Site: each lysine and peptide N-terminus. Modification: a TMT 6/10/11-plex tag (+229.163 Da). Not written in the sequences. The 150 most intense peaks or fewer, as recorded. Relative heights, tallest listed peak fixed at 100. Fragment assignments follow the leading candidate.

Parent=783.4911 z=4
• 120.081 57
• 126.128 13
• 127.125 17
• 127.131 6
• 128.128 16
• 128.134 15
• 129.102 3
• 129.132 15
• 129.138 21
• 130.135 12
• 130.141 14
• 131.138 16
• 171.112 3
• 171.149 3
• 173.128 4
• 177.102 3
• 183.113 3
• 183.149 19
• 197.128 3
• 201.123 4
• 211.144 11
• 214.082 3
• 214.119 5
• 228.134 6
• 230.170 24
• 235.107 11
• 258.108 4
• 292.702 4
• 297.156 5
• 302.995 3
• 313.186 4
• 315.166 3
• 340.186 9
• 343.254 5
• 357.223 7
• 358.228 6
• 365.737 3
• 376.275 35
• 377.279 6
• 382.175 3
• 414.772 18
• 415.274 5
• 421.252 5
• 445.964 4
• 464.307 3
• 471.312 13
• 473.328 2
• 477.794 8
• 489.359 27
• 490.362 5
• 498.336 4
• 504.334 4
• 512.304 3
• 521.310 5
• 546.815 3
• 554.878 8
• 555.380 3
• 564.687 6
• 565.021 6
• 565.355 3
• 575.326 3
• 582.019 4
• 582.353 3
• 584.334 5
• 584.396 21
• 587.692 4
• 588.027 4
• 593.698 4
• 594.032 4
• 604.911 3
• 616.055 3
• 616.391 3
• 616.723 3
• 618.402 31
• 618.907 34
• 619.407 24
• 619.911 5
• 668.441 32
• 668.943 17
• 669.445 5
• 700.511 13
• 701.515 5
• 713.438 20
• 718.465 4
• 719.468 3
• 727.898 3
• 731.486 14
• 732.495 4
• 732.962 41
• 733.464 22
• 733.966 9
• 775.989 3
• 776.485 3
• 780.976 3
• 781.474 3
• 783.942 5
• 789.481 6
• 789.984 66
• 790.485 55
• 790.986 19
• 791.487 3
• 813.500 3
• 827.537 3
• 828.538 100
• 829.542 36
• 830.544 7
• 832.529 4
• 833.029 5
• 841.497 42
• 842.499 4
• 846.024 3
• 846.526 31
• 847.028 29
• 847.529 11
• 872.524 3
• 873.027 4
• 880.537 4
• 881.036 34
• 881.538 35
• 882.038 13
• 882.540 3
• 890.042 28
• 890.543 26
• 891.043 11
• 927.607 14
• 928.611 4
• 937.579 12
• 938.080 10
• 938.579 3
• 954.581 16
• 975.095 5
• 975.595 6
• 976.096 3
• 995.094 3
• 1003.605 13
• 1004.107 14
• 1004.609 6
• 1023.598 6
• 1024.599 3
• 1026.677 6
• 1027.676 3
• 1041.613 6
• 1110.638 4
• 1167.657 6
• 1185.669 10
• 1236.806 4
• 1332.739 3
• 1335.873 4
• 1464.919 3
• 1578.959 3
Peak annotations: y(1)+ +K = 376.275, y(2)+ +L = 489.359, y(3)+ +E = 618.402, y(4)+ +L = 731.486, y(5)+ +P = 828.538, y(5)++ = 414.772, y(6)+ +V = 927.607, y(6)++ = 464.307, y(7)+ +V = 1026.677, b(1)+ +I = 343.254, b(2)+ +K = 700.511, b(5)++ +PPT = 498.336, b(6)++ +L = 554.878, b(7)+ +Q = 1236.806, b(7)++ = 618.907, b(8)+ +V = 1335.873, b(8)++ = 668.441, b(9)+ +E = 1464.919, b(9)++ = 732.962, b(10)+ +N = 1578.959, b(10)++ = 789.984, b(11)++ +I = 846.526, b(12)++ +S = 890.042, b(14)++ +IG = 975.095, b(15)++ +G = 1003.605, b(10)-H2O++ = 780.976, b(10)-NH3++ = 781.474, b(12)-H2O++ = 881.036, b(13)-H2O++ = 937.579, b(15)-NH3++ = 995.094, int. IG = 171.112, int. IS-CO = 173.128, int. IS-H2O = 183.113, int. PL-CO = 183.149, int. VP = 197.128, int. IS = 201.123, int. PL = 211.144, int. GGV = 214.119, int. QV = 228.134, int. NIS-H2O = 297.156, int. GGVV = 313.186, int. NIS = 315.166, int. PLE = 340.186, cleaved tag = 230.170, tag reporter = 126.128, tag reporter = 127.125, tag reporter = 127.131, tag reporter = 128.128, tag reporter = 128.134, tag reporter = 129.132, tag reporter = 129.138, tag reporter = 130.135, tag reporter = 130.141, tag reporter = 131.138, y(1)+ iso1 = 377.279, y(5)++ iso1 = 415.274, y(2)+ iso1 = 490.362, b(6)++ iso1 = 555.380, b(7)++ iso1 = 619.407, b(7)++ iso2 = 619.911, b(8)++ iso1 = 668.943, b(8)++ iso2 = 669.445, b(2)+ iso1 = 701.515, y(4)+ iso1 = 732.495, b(9)++ iso1 = 733.464, b(9)++ iso2 = 733.966, b(10)++ iso1 = 790.485, b(10)++ iso2 = 790.986, b(10)++ iso3 = 791.487, y(5)+ iso1 = 829.542, y(5)+ iso2 = 830.544, b(11)++ iso1 = 847.028, b(11)++ iso2 = 847.529, b(12)-H2O++ iso1 = 881.538, b(12)-H2O++ iso2 = 882.038, b(12)-H2O++ iso3 = 882.540, b(12)++ iso1 = 890.543, b(12)++ iso2 = 891.043, y(6)+ iso1 = 928.611, b(13)-H2O++ iso1 = 938.080, b(13)-H2O++ iso2 = 938.579, b(14)++ iso1 = 975.595, b(14)++ iso2 = 976.096, b(15)++ iso1 = 1004.107, b(15)++ iso2 = 1004.609, y(7)+ iso1 = 1027.676
Leading candidate: IKPPTLQVENISIGGVVVPLELK - 99%
Theoretical neutral mass: 3129.9349 Da
Explained intensity: 75%
Bond coverage: 19 of 22
Species: Equus caballus
Stretches of unproven order: P3-T5, I13-G14

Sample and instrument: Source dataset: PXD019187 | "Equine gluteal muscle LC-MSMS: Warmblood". Taxon: Equus caballus. The study asks which molecular changes drive myofibrillar myopathy (MFM) in Warmblood horses. Gluteus medius biopsies from 5 MFM and 4 control Warmblood horses were profiled by TMT10 quantitative proteomics alongside a separate mRNA-seq dataset. Conditions of this sample: strain: Warmblood; material: gluteus medius muscle; mixed groups: myofibrillar myopathy and control horses in one TMT10 set; extract: RIPA buffer protein extract, tryptic peptides. Proteins were digested with trypsin. The instrument used was Q Exactive HF.